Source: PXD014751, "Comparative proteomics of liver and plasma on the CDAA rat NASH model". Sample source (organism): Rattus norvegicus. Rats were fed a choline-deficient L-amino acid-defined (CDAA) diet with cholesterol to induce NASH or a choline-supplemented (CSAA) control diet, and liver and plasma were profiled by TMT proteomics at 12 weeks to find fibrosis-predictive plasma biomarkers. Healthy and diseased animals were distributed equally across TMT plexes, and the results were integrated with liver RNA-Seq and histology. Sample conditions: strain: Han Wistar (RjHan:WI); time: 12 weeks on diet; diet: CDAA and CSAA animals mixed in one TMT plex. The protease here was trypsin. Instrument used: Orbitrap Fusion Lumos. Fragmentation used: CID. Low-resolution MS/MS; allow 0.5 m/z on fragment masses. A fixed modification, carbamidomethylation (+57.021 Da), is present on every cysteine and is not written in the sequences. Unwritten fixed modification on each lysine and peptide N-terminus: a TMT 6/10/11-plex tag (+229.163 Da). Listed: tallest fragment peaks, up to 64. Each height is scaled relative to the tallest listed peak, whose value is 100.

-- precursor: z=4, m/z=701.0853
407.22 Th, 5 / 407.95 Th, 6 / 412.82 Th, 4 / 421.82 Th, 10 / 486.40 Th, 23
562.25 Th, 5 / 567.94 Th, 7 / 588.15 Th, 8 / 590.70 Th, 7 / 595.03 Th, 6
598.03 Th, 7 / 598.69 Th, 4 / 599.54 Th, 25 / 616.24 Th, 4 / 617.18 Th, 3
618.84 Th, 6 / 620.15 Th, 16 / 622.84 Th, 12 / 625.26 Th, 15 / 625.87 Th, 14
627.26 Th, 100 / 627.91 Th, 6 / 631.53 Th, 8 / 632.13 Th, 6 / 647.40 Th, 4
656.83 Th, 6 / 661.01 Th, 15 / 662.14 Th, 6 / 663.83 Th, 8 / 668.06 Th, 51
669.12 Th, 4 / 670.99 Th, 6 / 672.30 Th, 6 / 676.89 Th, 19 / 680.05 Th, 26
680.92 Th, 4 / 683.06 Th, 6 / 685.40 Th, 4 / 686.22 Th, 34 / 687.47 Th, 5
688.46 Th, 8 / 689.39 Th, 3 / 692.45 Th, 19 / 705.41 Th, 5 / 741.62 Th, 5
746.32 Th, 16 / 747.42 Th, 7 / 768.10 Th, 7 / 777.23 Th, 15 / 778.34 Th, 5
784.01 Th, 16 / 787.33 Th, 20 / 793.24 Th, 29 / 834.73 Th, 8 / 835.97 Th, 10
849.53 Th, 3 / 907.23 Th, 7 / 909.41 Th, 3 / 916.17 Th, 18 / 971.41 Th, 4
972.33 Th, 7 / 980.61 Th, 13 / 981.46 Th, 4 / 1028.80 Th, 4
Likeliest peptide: CLTTHEYDGQKTYPSHQYD, almost certain
Modifications: only the fixed ones | Precursor mass error: -1.7 ppm | Intensity explained: 28% | Organism: Rattus norvegicus | Measured neutral mass: 2800.312 Da
Explained peaks: 421.82 = b5++; 486.40 = b6++; 562.25 = y4; 625.26 = b8++; 686.22 = b13+++; 705.41 = b4; 746.32 = y6; 747.42 = y6 13C; 777.23 = y11++; 793.24 = b16+++; 834.73 = y12++; 835.97 = b17+++; 909.41 = y7; 916.17 = y13++; 980.61 = y14++